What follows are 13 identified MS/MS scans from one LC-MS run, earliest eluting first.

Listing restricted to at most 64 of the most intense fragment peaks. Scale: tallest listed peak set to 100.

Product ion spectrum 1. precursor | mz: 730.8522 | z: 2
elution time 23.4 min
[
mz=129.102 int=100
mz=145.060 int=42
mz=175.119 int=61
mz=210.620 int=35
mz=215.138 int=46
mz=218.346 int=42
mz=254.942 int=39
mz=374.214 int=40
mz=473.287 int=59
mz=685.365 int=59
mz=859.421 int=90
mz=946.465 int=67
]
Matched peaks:
| m/z | ion |
|---|---|
| 175.12 | y1 |
| 374.21 | y3 |
| 473.29 | y4 |
| 685.37 | y6 |
| 859.42 | y8 |
| 946.47 | y9 |
| 215.14 | a2 |
| 145.06 | int. SG |
Potential peptides:
  ELSGQSSSPDVAQR | probable, 90%

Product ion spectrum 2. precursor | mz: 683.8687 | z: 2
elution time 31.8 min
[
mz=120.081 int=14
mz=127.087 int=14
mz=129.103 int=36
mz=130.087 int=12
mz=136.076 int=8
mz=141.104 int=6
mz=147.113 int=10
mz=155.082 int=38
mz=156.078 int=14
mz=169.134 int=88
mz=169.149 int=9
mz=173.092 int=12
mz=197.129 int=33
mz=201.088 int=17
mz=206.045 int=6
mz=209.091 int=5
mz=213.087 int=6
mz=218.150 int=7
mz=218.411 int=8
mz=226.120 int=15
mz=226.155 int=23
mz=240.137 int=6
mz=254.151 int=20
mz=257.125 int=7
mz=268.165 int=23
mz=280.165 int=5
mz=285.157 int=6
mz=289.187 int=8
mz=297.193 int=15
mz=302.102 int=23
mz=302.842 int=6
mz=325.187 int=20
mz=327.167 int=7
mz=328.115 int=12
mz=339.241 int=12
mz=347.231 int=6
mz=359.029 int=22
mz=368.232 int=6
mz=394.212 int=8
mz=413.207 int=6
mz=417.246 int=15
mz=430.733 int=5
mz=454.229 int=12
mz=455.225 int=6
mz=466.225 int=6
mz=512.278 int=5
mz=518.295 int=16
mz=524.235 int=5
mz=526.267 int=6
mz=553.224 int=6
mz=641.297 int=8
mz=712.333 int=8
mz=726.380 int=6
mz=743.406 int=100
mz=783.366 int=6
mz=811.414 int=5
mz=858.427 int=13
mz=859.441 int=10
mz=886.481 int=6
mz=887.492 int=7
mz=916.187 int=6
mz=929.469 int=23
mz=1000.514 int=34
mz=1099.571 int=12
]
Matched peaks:
| m/z | ion |
|---|---|
| 147.11 | y1 |
| 218.15 | y2 |
| 289.19 | y3 |
| 417.25 | y5 |
| 518.30 | y6 |
| 743.41 | y8 |
| 858.43 | y9 |
| 929.47 | y10 |
| 1000.51 | y11 |
| 1099.57 | y12 |
| 268.17 | b3 |
| 129.10 | y1-H2O |
| 130.09 | y1-NH3 |
| 726.38 | y8-NH3 |
| 254.15 | int. GPV |
| 325.19 | int. GPVA |
| 327.17 | int. PQT |
| 454.23 | int. PVAAD |
| 455.23 | int. PQTGA |
Potential peptides:
  IGPVAADPQTGAAAK | secure, 99%

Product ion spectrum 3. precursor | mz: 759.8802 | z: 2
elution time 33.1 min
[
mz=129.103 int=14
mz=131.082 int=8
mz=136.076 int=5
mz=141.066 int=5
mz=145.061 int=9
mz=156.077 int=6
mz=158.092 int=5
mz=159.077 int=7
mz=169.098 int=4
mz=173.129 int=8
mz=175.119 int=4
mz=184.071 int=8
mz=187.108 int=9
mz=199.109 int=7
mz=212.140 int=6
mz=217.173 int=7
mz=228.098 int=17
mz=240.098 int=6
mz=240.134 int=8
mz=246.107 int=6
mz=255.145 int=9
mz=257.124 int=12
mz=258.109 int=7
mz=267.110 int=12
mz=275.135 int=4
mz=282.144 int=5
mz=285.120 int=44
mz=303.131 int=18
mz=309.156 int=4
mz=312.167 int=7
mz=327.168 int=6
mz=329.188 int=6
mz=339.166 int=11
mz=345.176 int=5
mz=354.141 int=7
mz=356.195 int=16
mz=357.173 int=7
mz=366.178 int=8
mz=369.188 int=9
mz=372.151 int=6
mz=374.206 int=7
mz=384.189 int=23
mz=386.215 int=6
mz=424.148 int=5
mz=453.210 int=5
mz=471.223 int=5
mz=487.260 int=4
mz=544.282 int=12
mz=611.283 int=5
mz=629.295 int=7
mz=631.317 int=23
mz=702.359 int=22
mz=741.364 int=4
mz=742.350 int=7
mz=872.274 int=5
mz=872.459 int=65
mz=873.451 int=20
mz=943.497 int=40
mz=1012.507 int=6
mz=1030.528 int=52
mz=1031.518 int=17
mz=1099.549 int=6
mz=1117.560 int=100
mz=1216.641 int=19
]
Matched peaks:
| m/z | ion |
|---|---|
| 175.12 | y1 |
| 386.22 | y4 |
| 487.26 | y5 |
| 544.28 | y6 |
| 631.32 | y7 |
| 702.36 | y8 |
| 872.46 | y10 |
| 943.50 | y11 |
| 1030.53 | y12 |
| 1117.56 | y13 |
| 145.06 | b2 |
| 303.13 | b4 |
| 158.09 | y1-NH3 |
| 255.15 | y2-NH3 |
| 312.17 | y3-NH3 |
| 369.19 | y4-NH3 |
| 741.36 | y9-H2O |
| 742.35 | y9-NH3 |
| 1099.55 | y13-H2O |
| 184.07 | b3-H2O |
| 285.12 | b4-H2O |
| 384.19 | b5-H2O |
| 471.22 | b6-H2O |
| 629.30 | b8-H2O |
| 275.14 | a4 |
| 131.08 | int. GT-CO |
| 141.07 | int. GT-H2O |
| 159.08 | int. GT |
| 169.10 | int. VS-H2O |
| 187.11 | int. VS |
| 228.10 | int. SGT-H2O |
| 246.11 | int. SGT |
| 345.18 | int. SGTV |
Potential peptides:
  GSGTVSSALGASGTGGPR | secure, 99%

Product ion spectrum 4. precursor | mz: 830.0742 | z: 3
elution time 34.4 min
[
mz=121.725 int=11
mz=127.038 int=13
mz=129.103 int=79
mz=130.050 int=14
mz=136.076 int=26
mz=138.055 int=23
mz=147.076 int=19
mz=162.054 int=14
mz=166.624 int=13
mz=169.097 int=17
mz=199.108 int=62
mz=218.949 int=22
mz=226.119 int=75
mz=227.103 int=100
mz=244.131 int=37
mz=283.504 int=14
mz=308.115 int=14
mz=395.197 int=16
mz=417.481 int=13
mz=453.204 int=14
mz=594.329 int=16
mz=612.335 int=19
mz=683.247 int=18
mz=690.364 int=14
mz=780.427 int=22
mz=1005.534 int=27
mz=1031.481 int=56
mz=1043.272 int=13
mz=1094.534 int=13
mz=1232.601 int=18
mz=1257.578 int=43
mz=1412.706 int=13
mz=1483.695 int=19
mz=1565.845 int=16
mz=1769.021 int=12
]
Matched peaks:
| m/z | ion |
|---|---|
| 690.36 | y6 |
| 1031.48 | y9 |
| 1257.58 | y11 |
| 1483.70 | y13 |
| 129.10 | b2(2+) |
| 612.34 | b5 |
| 780.43 | b7 |
| 1005.53 | b9 |
| 594.33 | b5-H2O |
Potential peptides:
  KKEPEPAPQPEPEPEDEETIAK | probable, 90%

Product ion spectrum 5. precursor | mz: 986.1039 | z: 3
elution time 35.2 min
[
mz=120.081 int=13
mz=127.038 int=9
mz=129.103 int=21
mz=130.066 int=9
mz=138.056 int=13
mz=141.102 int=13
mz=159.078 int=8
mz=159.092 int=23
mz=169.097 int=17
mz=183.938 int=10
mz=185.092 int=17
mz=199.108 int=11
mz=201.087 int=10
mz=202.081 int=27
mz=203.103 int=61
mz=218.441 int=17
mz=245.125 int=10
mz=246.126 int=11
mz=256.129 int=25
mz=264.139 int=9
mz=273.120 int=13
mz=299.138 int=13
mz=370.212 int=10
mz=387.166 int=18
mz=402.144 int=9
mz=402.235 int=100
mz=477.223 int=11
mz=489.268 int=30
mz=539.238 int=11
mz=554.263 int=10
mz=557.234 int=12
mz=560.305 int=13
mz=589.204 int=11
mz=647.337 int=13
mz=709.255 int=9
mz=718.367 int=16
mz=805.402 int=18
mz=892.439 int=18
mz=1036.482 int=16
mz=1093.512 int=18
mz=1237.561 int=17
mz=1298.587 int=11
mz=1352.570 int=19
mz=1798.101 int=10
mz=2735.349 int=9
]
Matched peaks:
| m/z | ion |
|---|---|
| 402.24 | y4 |
| 489.27 | y5 |
| 560.31 | y6 |
| 647.34 | y7 |
| 718.37 | y8 |
| 805.40 | y9 |
| 892.44 | y10 |
| 1036.48 | y12 |
| 1093.51 | y13 |
| 1237.56 | y15 |
| 202.08 | b3 |
| 273.12 | b4 |
| 129.10 | y1-H2O |
| 554.26 | b7-H2O |
| 245.13 | a4 |
| 141.10 | int. AP-CO |
| 159.08 | int. SA |
| 169.10 | int. AP |
| 185.09 | int. SP |
| 199.11 | int. PT |
| 203.10 | int. TT |
| 256.13 | int. GTP |
| 557.23 | int. PASWD |
| 159.09 | immonium W |
Potential peptides:
  SGGAPTTTSASSGTPASWDGSGGSSSASASPGTK | probable, 90%

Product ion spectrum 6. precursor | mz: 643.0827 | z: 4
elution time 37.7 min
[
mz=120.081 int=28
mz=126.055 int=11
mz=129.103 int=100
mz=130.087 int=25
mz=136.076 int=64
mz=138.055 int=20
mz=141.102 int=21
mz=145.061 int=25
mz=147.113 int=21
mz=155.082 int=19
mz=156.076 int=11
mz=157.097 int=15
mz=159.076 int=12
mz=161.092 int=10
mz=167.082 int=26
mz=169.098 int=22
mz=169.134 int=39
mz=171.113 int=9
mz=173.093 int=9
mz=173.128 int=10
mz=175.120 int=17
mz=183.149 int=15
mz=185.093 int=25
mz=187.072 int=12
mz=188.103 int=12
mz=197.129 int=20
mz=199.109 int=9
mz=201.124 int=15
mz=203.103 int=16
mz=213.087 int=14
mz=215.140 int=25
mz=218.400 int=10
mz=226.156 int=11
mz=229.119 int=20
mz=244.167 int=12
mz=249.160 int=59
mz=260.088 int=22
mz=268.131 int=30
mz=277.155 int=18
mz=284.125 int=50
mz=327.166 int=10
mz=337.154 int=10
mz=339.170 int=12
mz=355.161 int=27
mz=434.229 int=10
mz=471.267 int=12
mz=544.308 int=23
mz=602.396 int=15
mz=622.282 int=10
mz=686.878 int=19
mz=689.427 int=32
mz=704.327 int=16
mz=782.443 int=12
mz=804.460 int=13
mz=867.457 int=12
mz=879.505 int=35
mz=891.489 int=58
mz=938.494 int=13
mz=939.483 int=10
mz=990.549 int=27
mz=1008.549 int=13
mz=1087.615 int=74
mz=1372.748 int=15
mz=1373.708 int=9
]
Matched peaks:
| m/z | ion |
|---|---|
| 147.11 | y1 |
| 602.40 | y5 |
| 689.43 | y6 |
| 804.46 | y7 |
| 891.49 | y8 |
| 990.55 | y9 |
| 1087.62 | y10 |
| 544.31 | y10(2+) |
| 1372.75 | y13 |
| 686.88 | y13(2+) |
| 145.06 | b2 |
| 260.09 | b3 |
| 129.10 | y1-H2O |
| 130.09 | y1-NH3 |
| 284.13 | int. PAD |
| 355.16 | int. PADA |
Potential peptides:
  SGDPGVKTTPADAPSTPVSDSSLVRK | probable, 90%

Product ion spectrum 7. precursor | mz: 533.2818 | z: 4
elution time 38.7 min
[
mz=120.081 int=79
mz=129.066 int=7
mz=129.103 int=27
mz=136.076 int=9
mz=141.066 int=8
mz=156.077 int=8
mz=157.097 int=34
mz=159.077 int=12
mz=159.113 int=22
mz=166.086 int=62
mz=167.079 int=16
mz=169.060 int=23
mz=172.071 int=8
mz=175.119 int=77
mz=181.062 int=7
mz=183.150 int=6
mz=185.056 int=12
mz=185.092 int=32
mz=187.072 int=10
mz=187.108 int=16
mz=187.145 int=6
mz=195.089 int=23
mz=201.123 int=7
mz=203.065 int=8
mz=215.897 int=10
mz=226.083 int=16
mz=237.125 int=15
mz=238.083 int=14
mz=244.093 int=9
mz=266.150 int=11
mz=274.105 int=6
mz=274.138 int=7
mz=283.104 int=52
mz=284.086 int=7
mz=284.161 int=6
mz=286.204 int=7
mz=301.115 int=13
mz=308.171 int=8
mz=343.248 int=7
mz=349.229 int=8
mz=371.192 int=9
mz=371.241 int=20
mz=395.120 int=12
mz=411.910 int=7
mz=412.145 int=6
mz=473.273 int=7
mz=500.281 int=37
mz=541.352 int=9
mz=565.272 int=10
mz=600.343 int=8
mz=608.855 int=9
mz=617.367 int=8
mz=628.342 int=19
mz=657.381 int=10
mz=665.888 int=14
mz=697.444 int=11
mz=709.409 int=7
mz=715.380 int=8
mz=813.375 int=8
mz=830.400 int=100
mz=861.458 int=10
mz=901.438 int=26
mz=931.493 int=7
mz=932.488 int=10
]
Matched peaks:
| m/z | ion |
|---|---|
| 175.12 | y1 |
| 541.35 | y4 |
| 697.44 | y6 |
| 349.23 | y6(2+) |
| 617.37 | y11(2+) |
| 411.91 | y11(3+) |
| 665.89 | y12(2+) |
| 709.41 | y13(2+) |
| 473.27 | y13(3+) |
| 187.07 | b2 |
| 301.12 | b3 |
| 608.86 | y11-NH3(2+) |
| 657.38 | y12-NH3(2+) |
| 169.06 | b2-H2O |
| 283.10 | b3-H2O |
| 284.09 | b3-NH3 |
| 412.15 | b4-H2O |
| 159.08 | a2 |
| 266.15 | int. PPA |
| 274.14 | int. SVS |
| 284.16 | int. PSV |
| 371.19 | int. PSVS |
Potential peptides:
  EGNEPSVSPPPARDGVPIRR | probable, 90%

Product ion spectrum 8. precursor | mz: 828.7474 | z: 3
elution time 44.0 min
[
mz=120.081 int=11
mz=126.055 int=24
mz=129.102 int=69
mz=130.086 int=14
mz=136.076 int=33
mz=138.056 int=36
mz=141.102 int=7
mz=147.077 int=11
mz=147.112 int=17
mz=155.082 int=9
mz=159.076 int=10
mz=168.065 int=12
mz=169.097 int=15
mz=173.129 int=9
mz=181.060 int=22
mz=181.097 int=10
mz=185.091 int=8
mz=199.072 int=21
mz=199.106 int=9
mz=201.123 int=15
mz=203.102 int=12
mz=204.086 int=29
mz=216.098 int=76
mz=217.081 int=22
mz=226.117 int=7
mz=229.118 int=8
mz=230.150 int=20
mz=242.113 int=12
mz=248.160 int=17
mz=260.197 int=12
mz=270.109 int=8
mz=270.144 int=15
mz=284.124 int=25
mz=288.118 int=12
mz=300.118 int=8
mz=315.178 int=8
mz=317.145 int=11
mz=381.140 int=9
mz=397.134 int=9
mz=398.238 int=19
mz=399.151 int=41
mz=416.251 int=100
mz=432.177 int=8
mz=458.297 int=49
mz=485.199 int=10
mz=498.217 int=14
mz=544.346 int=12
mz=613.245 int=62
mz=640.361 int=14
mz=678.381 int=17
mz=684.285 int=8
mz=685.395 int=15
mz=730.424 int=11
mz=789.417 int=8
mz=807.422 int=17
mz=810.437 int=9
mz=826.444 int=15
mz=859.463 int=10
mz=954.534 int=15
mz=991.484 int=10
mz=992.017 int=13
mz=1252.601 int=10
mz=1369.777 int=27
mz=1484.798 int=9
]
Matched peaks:
| m/z | ion |
|---|---|
| 147.11 | y1 |
| 248.16 | y2 |
| 416.25 | y4 |
| 544.35 | y5 |
| 730.42 | y6 |
| 859.46 | y7 |
| 1369.78 | y12 |
| 685.40 | y12(2+) |
| 1484.80 | y13 |
| 216.10 | b2 |
| 317.15 | b3 |
| 432.18 | b4 |
| 129.10 | y1-H2O |
| 130.09 | y1-NH3 |
| 230.15 | y2-H2O |
| 398.24 | y4-H2O |
| 954.53 | y8-H2O |
| 199.07 | b2-NH3 |
| 300.12 | b3-NH3 |
| 485.20 | b5-H2O |
| 226.12 | int. APG |
| 270.11 | int. TDA-H2O |
| 270.14 | int. PAT |
| 284.12 | int. DAP |
| 288.12 | int. TDA |
| 399.15 | int. PGED |
| 498.22 | int. PGEDV |
| 613.25 | int. PGEDVD |
Potential peptides:
  SQTDAPGEDVDPATKLEWKPATK | secure, 99%

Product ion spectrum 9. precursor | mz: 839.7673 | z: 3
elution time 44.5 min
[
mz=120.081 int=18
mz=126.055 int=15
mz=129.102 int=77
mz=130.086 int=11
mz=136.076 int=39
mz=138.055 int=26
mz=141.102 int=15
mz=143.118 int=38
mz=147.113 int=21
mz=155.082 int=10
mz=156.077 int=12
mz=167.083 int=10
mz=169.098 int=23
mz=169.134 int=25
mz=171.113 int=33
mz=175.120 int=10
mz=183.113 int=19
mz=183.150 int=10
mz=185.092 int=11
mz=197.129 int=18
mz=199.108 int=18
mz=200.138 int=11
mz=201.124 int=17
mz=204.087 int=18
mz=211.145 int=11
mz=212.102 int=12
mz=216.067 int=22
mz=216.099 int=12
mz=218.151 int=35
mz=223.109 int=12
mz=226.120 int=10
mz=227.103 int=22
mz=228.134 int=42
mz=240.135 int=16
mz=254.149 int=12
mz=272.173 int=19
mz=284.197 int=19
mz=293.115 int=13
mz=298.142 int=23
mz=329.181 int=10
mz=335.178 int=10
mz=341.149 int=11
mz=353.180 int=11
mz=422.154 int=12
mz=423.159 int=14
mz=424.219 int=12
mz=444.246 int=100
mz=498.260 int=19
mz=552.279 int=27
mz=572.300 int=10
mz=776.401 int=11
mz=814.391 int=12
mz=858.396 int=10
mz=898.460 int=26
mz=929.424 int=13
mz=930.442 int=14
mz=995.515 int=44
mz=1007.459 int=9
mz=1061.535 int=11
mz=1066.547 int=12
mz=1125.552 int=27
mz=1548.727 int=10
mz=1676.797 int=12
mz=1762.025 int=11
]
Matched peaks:
| m/z | ion |
|---|---|
| 147.11 | y1 |
| 218.15 | y2 |
| 444.25 | y4 |
| 572.30 | y5 |
| 898.46 | y9 |
| 995.52 | y10 |
| 498.26 | y10(2+) |
| 1066.55 | y11 |
| 776.40 | y15(2+) |
| 171.11 | b2 |
| 284.20 | b3 |
| 129.10 | y1-H2O |
| 130.09 | y1-NH3 |
| 200.14 | y2-H2O |
| 201.12 | y2-NH3 |
| 329.18 | y3-H2O |
| 143.12 | a2 |
| 254.15 | int. PVG |
| 298.14 | int. PEA |
| 353.18 | int. APPS |
| 424.22 | int. PPSAA |
| 552.28 | int. PPSAAQ |
Potential peptides:
  GLINPVGEGEERTVAPPSAAQPEAK | probable, 90%

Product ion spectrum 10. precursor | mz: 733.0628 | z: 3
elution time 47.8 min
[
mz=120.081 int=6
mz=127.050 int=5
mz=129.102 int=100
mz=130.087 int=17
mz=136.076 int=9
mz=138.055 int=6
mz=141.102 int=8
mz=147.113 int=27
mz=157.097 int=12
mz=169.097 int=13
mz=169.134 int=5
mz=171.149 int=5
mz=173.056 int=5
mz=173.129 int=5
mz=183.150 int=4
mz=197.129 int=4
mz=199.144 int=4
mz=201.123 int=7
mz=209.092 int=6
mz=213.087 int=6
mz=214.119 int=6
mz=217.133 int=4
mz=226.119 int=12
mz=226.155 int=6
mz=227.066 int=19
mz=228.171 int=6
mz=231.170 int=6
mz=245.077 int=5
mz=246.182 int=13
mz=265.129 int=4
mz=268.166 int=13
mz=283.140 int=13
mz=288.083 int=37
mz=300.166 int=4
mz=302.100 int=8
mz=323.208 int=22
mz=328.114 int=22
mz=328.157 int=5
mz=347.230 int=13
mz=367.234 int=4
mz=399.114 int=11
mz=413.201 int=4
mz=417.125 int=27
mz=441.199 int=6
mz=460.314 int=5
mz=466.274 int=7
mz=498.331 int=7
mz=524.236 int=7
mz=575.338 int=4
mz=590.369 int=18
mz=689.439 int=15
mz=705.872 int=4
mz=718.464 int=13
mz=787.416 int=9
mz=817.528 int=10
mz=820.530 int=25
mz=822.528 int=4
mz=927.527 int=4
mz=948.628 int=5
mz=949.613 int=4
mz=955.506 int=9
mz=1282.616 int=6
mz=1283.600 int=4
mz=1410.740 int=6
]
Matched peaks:
| m/z | ion |
|---|---|
| 147.11 | y1 |
| 246.18 | y2 |
| 347.23 | y3 |
| 460.31 | y4 |
| 575.34 | y5 |
| 787.42 | y7 |
| 157.10 | b2 |
| 214.12 | b3 |
| 328.16 | b4 |
| 1410.74 | b14 |
| 705.87 | b14(2+) |
| 130.09 | y1-NH3 |
| 228.17 | y2-H2O |
| 129.10 | a2 |
| 300.17 | a4 |
| 328.11 | int. PDD |
| 441.20 | int. PDDI |
| 524.24 | int. PVPDD |
| 120.08 | immonium F |
Potential peptides:
  GVGNKGNANVRFPVPDDITVK | probable, 90%

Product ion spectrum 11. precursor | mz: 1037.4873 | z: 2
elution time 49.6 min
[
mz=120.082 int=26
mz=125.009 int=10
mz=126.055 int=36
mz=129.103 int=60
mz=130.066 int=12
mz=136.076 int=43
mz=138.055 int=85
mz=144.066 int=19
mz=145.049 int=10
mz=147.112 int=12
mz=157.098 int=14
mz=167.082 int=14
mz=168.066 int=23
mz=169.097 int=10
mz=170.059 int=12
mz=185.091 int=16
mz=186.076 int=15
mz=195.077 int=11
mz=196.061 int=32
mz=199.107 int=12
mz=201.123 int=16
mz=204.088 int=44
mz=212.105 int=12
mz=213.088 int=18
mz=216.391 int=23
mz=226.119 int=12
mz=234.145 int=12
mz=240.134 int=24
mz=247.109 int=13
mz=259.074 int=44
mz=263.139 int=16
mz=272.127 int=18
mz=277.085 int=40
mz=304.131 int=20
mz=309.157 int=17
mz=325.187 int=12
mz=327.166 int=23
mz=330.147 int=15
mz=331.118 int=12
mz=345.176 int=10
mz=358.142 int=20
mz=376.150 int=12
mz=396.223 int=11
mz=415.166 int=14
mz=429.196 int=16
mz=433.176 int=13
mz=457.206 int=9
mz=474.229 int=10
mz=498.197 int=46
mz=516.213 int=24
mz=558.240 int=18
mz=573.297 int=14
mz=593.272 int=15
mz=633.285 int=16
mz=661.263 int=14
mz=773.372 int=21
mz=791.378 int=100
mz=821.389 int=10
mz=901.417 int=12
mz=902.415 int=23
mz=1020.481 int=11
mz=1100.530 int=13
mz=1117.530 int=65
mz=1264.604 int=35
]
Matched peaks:
| m/z | ion |
|---|---|
| 147.11 | y1 |
| 234.15 | y2 |
| 593.27 | y5 |
| 791.38 | y7 |
| 1020.48 | y9 |
| 1117.53 | y10 |
| 1264.60 | y11 |
| 821.39 | y14(2+) |
| 277.09 | b2 |
| 376.15 | b3 |
| 433.18 | b4 |
| 129.10 | y1-H2O |
| 345.18 | y3-H2O |
| 773.37 | y7-H2O |
| 901.42 | y8-H2O |
| 902.42 | y8-NH3 |
| 1100.53 | y10-NH3 |
| 213.09 | b2-CH4SO |
| 259.07 | b2-H2O |
| 358.14 | b3-H2O |
| 415.17 | b4-H2O |
| 516.21 | b5-H2O |
| 633.29 | b6-CH4SO |
| 157.10 | int. VG |
| 199.11 | int. PT |
| 226.12 | int. QP |
| 247.11 | int. M[Oxidation]V |
| 304.13 | int. M[Oxidation]VG |
| 309.16 | int. PTQ-H2O |
| 327.17 | int. PTQ |
| 429.20 | int. PTTE |
| 474.23 | int. FPTQ |
| 558.24 | int. PTTEE |
| 120.08 | immonium F |
| 136.08 | immonium Y |
Potential peptides:
  EM[Oxidation]VGTYIFPTQPTTEESK | secure, 99%

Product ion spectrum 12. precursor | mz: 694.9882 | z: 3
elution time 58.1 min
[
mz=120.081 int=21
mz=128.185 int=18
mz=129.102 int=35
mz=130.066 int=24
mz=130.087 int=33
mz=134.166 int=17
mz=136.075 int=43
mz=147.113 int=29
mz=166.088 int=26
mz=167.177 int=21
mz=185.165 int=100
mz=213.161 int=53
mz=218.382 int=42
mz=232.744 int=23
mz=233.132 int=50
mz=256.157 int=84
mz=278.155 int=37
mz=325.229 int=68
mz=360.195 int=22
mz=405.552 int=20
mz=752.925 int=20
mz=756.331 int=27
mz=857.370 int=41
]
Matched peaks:
| m/z | ion |
|---|---|
| 147.11 | y1 |
| 278.16 | y2 |
| 756.33 | y6 |
| 857.37 | y7 |
| 213.16 | b2 |
| 360.20 | b3 |
| 129.10 | y1-H2O |
| 130.09 | y1-NH3 |
| 185.17 | a2 |
| 136.08 | immonium Y |
Potential peptides:
  LVM[Oxidation]LSDWDHLTGEEYMK | probable, 90%

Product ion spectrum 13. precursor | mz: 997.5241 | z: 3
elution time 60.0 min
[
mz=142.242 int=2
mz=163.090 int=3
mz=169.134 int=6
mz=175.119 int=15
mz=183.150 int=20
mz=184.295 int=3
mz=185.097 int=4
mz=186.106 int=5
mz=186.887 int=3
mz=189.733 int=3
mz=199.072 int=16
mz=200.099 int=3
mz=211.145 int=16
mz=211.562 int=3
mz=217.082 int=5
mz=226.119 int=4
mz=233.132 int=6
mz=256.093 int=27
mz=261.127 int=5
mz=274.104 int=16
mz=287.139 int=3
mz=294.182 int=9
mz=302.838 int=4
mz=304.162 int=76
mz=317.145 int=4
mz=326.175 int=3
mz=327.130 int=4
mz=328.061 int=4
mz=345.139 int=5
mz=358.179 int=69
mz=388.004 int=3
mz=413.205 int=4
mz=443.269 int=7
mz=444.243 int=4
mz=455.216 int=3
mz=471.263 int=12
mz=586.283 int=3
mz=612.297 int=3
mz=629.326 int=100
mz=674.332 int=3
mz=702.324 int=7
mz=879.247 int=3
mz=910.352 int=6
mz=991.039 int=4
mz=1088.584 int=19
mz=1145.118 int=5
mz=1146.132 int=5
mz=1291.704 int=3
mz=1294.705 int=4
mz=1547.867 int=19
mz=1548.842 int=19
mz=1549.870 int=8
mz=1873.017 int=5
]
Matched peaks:
| m/z | ion |
|---|---|
| 175.12 | y1 |
| 304.16 | y2 |
| 629.33 | y5 |
| 1088.58 | y21(2+) |
| 1145.12 | y22(2+) |
| 217.08 | b2 |
| 274.10 | b3 |
| 345.14 | b4 |
| 287.14 | y2-NH3 |
| 612.30 | y5-NH3 |
| 199.07 | b2-H2O |
| 256.09 | b3-H2O |
| 327.13 | b4-H2O |
| 317.15 | a4 |
| 183.15 | int. PI-CO |
| 211.15 | int. PI |
| 226.12 | int. GAP |
| 233.13 | int. IM[Oxidation]-CO |
| 261.13 | int. IM[Oxidation] |
| 358.18 | int. PIM[Oxidation] |
| 455.22 | int. PIDE |
| 471.26 | int. PIM[Oxidation]I |
Potential peptides:
  DTGAPIM[Oxidation]IPVGPATLGRIVNVTGDPIDER | probable, 90%

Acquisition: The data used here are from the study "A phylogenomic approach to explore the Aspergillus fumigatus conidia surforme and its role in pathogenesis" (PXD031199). Trypsin shaving of the conidial surface of four Aspergillus species (A. fumigatus, A. fischeri, A. oerlinghausenensis, A. lentulus) in resting and swollen (4 h germinated) conidia. The aim is to find surface proteins unique to A. fumigatus. Three biological replicates per species. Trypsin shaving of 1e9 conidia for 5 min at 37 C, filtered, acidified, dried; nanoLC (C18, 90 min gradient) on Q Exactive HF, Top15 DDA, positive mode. Experimental condition: material: conidial surface peptides (trypsin shaving); medium: potato dextrose agar. Protease for the digest: trypsin. The instrument in this experiment was Q Exactive HF.